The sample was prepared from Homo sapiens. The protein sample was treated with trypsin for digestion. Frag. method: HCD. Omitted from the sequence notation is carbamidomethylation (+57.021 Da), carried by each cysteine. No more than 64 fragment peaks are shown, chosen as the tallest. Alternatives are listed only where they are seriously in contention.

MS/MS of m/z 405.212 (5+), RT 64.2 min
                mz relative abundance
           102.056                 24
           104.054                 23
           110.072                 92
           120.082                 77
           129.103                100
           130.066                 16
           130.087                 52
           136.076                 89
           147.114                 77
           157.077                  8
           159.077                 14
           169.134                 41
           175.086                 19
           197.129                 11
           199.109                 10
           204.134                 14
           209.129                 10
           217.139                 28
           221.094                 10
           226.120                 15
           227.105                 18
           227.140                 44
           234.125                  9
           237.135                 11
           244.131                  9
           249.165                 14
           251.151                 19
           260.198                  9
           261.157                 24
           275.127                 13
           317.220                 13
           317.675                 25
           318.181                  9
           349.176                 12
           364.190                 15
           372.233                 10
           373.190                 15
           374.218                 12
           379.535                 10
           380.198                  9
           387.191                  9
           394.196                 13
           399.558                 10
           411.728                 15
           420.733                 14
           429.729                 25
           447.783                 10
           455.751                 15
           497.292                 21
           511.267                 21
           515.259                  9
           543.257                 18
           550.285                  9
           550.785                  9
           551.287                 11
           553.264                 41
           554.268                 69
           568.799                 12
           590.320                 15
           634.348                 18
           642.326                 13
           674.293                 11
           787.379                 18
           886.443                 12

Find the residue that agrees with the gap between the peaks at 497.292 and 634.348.
The gap comes to 137.056. The residue that fits is histidine (H), residue mass 137.059.

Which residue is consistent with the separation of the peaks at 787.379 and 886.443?
With a residue mass of 99.068, valine (V) matches the gap of 99.064.

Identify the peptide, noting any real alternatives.
LMQEREVPEYLHHVNK [0.99]

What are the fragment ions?
147.114 y1; 261.157 y2; 497.292 y4; 634.348 y5; 317.675 y5(2+); 374.218 y6(2+); 455.751 y7(2+); 568.799 y9(2+); 379.535 y9(3+); 373.190 b3; 787.379 b6; 394.196 b6(2+); 886.443 b7; 129.103 y1-H2O; 130.087 y1-NH3; 244.131 y2-NH3; 511.267 y8-H2O(2+); 217.139 a2; 169.134 internal VP-CO; 197.129 internal VP; 199.109 internal PE-CO; 227.105 internal PE; 237.135 internal HV; 251.151 internal LH; 275.127 internal HH; 543.257 internal QERE; 102.056 E immonium; 104.054 M immonium; 110.072 H immonium; 136.076 Y immonium